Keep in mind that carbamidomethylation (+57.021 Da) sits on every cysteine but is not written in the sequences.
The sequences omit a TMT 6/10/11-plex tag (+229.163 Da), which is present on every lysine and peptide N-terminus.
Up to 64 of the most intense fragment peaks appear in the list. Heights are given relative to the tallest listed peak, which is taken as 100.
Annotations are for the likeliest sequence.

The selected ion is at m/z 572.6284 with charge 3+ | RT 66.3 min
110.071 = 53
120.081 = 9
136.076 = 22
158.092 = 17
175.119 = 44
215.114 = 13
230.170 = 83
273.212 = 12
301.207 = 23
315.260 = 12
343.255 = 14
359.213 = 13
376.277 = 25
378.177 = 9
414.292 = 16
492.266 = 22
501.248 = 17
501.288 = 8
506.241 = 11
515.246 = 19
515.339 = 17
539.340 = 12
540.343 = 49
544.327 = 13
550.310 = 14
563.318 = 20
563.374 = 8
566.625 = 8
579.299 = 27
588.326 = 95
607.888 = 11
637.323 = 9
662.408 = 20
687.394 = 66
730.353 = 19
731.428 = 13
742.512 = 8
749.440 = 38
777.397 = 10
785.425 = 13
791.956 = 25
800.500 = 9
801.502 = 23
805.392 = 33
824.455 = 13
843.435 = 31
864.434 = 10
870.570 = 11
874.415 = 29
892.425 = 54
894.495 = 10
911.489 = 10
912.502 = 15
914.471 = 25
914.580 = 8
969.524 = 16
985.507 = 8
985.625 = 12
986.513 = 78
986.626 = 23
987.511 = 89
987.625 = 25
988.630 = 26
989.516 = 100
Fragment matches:
175.119: y(1)+ +R
588.326: y(5)+
687.394: y(6)+ +V
824.455: y(7)+ +H
911.489: y(8)+ +S
492.266: b(2)+ +FD
579.299: b(3)+ +S
805.392: b(5)+ +PE
892.425: b(6)+ +S
515.246: b(7)++ +H
158.092: y(1)-NH3+
874.415: b(6)-H2O+
506.241: b(7)-H2O++
777.397: a(5)+
864.434: a(6)+
566.625: parent-H2O+++
110.071: imm. H
120.081: imm. F
230.170: cleaved tag
Best candidate: FDSPESHVGVAWR
How sure: firm, 99%
PTMs: only the fixed ones
Monoisotopic mass: 1714.8630 Da
Matched intensity: 38%
From protein: Cystathionine beta-synthase (CBS, A0ABI7ZK01)
Protein's organism: Felis catus
Neutral mass: 1714.863 Da

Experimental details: The sample was taken from Felis catus. Recorded for this sample: material: kidney medulla. Protein cleavage by trypsin. The spectra were recorded on Orbitrap Fusion Lumos.